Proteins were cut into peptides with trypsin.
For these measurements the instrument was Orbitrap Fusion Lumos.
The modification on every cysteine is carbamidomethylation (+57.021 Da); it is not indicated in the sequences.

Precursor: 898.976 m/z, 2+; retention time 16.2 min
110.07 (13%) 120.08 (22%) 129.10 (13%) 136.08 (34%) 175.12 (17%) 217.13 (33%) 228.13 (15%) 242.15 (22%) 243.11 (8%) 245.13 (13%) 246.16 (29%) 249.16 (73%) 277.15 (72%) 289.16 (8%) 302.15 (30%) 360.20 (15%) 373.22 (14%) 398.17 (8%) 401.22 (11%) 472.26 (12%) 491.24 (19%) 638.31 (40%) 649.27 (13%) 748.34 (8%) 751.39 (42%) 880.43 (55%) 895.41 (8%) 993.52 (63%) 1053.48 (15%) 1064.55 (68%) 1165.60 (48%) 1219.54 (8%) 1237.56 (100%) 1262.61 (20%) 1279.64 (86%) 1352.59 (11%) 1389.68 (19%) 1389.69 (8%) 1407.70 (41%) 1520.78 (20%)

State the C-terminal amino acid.
That is arginine (R).

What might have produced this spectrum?
#1 YLLQNTALEIFMANR (0.99)

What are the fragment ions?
[(175.12, "y1"), (289.16, "y2"), (360.20, "y3"), (491.24, "y4"), (638.31, "y5"), (751.39, "y6"), (880.43, "y7"), (993.52, "y8"), (1064.55, "y9"), (1165.60, "y10"), (1279.64, "y11"), (1407.70, "y12"), (1520.78, "y13"), (277.15, "b2"), (1262.61, "y11-17"), (1389.69, "y12-18"), (249.16, "a2"), (242.15, "int(LQ)"), (243.11, "int(QN)"), (120.08, "imm. F"), (136.08, "imm. Y")]

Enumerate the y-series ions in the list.
y1, y2, y3, y4, y5, y6, y7, y8, y9, y10, y11, y12 and y13.

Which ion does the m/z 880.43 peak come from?
The signal at m/z 880.43 is annotated y7: the last 7 residues (EIFMANR), charge 1+.

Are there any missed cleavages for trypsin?
It has none.